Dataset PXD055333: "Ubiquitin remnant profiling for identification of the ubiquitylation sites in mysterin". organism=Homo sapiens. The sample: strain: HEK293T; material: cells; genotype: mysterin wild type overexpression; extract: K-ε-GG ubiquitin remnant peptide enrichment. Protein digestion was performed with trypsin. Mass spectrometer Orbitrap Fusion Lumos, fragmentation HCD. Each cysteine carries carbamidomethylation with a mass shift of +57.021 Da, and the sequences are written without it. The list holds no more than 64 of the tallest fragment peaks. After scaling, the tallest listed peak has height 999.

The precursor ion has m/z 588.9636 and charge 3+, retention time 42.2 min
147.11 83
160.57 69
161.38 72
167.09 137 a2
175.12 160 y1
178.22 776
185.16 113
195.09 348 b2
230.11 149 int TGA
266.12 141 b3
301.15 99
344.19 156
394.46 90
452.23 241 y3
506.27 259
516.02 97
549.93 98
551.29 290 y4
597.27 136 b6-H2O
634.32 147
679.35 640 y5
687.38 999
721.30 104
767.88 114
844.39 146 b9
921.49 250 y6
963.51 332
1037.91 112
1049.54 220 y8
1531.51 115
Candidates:
  GHAYSVTGAK[GG]QVNYR: 0.99
Elemental formula: C76H117N25O24
Calculated monoisotopic mass: 1763.8703 Da
Explained intensity: 43%
Bonds covered: 8 of 14
Measured neutral mass: 1763.869 Da